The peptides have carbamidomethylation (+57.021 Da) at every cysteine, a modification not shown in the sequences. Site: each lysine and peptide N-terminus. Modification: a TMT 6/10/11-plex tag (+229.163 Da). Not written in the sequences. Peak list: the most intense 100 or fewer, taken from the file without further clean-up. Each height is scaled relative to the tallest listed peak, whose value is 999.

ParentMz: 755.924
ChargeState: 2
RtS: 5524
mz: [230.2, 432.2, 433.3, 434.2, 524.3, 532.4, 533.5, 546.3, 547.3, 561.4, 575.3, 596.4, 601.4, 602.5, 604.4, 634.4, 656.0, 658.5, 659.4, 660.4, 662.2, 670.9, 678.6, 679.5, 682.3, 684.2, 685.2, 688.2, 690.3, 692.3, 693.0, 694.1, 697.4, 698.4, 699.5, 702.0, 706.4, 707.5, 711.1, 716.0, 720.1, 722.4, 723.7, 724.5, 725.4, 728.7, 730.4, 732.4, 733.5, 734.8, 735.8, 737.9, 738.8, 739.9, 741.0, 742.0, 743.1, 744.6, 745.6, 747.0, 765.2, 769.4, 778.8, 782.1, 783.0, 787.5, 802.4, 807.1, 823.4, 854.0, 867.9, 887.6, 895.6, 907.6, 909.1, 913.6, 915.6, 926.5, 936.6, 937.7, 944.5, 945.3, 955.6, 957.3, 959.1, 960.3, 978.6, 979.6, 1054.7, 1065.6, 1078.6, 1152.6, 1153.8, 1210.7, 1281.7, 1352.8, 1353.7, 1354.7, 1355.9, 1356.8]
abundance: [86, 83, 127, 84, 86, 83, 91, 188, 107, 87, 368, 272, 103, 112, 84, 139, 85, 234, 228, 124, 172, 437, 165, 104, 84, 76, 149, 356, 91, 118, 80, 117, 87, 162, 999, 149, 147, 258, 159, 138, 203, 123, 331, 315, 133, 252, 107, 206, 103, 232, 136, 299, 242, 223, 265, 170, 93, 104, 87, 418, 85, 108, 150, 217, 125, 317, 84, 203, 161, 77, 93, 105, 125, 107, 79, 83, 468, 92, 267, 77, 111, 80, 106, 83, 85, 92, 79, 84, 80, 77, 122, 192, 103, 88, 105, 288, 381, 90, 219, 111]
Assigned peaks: y5 596.4; y7 +VQ 823.4; y8 +L 936.6; y9 +E 1065.6; y9²⁺ 533.5; y10 +S 1152.6; b3 +ESE 575.3; b5 +LV 787.5; b6 +Q 915.6; b5-H2O 769.4; parent-H2O²⁺ 747.0; y8 M+1 937.7; y10 M+1 1153.8
First choice: ESELVQPINPR
Confidence in the match: almost certain
PTMs: only the fixed ones; Chemical formula: C63[13C]4H112N17[15N]O21; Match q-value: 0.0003; Protein match: Growth arrest-specific protein 6 (Gas6, Q61592); Species: Mus musculus; Neutral mass: 1509.833 Da

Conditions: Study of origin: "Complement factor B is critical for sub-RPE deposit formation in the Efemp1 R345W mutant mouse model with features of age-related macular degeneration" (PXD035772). The origin of the sample is Mus musculus. Protein digestion was performed with trypsin. Mass spectrometer: Orbitrap Fusion Lumos. Fragmentation method: CID. Expect fragment mass errors of up to 0.5 m/z.